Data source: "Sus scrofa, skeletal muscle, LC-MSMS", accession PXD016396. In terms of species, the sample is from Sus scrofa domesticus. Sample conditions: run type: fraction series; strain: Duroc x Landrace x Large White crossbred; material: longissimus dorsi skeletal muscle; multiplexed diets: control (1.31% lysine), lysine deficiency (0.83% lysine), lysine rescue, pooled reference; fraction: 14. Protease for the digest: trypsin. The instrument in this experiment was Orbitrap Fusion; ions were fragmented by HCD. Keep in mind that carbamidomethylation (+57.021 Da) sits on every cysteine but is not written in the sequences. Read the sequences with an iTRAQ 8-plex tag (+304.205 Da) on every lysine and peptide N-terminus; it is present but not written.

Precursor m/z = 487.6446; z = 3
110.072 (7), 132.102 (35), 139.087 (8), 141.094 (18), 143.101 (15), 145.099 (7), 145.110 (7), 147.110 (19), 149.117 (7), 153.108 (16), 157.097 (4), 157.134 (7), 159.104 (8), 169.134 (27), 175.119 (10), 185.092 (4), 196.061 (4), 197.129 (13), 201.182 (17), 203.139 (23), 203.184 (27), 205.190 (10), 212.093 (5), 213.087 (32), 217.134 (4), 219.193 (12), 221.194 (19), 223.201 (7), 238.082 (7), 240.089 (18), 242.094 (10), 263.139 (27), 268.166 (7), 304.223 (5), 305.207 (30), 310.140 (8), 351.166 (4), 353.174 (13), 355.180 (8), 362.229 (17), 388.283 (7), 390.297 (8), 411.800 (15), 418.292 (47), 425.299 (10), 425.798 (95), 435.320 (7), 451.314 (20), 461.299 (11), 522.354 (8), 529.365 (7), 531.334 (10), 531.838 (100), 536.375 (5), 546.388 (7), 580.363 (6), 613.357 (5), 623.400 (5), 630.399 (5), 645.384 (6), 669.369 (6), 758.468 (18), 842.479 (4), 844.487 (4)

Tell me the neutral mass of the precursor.
Subtract 1.00728 from the m/z and multiply the result by 3: 1459.912 Da.

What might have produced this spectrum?
LKPDPVAL
Probability: 0.99
Runners-up: nothing close

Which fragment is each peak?
y1 at 132.102; y2 at 203.139; PVA internal at 268.166; cleaved tag at 305.207; PDP internal at 310.140; a1 at 390.297; b1 at 418.292; b2 2+ at 425.798; b4 2+ at 531.838; b5 2+ at 580.363; KPD internal at 645.384

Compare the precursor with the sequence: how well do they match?
The theoretical value, m/z 487.6481, yields a relative error of -7.1 ppm.

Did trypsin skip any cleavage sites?
No site was missed.

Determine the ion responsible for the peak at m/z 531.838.
mz=531.838; ion=b4 2+; description=the first 4 residues (LKPD), charge 2+